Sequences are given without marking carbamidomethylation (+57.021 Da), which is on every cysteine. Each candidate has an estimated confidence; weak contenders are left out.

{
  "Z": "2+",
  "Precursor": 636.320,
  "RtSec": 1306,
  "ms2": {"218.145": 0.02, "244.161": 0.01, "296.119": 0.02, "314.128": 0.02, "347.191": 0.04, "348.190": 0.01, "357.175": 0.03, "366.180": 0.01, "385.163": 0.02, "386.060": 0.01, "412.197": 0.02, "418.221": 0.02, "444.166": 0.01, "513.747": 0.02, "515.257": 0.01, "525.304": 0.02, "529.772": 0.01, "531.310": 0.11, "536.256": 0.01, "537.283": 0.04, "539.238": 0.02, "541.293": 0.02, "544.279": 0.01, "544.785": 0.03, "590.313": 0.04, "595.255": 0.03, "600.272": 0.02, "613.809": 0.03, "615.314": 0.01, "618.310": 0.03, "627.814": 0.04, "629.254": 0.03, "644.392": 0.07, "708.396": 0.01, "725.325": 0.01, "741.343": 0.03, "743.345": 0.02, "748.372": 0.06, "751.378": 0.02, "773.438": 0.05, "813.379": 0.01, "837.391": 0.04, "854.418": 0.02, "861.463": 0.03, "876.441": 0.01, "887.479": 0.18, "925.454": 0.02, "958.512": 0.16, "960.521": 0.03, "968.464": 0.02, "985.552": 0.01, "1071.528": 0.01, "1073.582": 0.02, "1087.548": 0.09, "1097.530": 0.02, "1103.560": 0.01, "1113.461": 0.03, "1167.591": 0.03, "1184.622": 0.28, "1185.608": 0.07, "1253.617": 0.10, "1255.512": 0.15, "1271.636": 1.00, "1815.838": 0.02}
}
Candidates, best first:
#1 SPEANEILAEAK, probability 0.99
Mods: none
Molecular formula: C54H90N14O21
Calculated monoisotopic mass: 1270.6405 Da
Backbone bonds with an ion: 10 of 11
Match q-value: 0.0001
Protein: phosphoserine transaminase (PDIGIT_LOCUS7064, A0A9W4XQR0)
Protein positions: 46-57
Organism: Periconia digitata
Observed mass: 1270.625 Da
Order not shown by the fragments: A11-K12
Annotation:
ion	m/z
y2	218.145
y3	347.191
y4	418.221
y5	531.310
y6	644.392
y7	773.438
y8	887.479
y9	958.512
y10	1087.548
y10++	544.279
y11	1184.622
b3	314.128
b4	385.163
b7	741.343
b8	854.418
b9	925.454
y11-NH3	1167.591
b3-H2O	296.119
b8-NH3	837.391
a4	357.175
p-NH3++	627.814
p	1271.636
EANE internal	444.166

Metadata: Source organism: Periconia digitata. Conditions of this sample: strain: Y3 (CNCM I-4278); material: mycelium. Digestion: trypsin. Which instrument? timsTOF Pro.